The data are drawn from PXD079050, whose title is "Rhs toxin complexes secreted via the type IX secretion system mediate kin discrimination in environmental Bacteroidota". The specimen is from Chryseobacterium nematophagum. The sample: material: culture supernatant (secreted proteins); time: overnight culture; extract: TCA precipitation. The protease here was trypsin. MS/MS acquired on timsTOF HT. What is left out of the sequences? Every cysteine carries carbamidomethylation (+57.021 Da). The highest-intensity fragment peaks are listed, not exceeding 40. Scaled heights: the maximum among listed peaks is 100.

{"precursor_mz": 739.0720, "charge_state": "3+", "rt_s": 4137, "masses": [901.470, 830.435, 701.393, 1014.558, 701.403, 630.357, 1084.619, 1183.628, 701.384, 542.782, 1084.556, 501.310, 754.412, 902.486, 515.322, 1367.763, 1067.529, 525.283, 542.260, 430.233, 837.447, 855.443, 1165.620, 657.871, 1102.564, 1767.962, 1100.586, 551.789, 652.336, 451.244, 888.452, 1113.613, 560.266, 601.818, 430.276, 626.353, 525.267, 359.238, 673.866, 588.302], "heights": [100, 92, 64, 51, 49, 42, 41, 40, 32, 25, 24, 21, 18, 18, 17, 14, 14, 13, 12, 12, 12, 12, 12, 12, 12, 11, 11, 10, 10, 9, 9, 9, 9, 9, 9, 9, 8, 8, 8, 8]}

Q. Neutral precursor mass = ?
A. Taking the proton mass 1.00728 off the m/z and then multiplying by 3 gives 2214.194 Da.

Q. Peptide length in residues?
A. 22 amino acid residues.

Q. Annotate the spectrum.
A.
359.238 y_3 +LAR
430.276 y_4 +A
501.310 y_5 +A
630.357 y_6 +E
701.393 y_7 +A
830.435 y_8 +E
901.470 y_9 +A
451.244 y_9++
1014.558 y_10 +L
1113.613 y_11 +V
430.233 b_4
701.384 b_7 +IGT
1102.564 b_11
1767.962 y_18-H2O
855.443 b_9-H2O
1084.556 b_11-H2O
1183.628 b_12-H2O
1367.763 b_14-H2O

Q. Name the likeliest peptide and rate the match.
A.
- ITTNIGTTAQTVLAEAEAALAR	very strong, 99%

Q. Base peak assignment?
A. At m/z 901.470 the ion is y_9, which denotes the last 9 residues (AEAEAALAR), charge 1+.

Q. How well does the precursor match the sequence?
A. Error +3.9 ppm vs. calculated m/z 739.0691.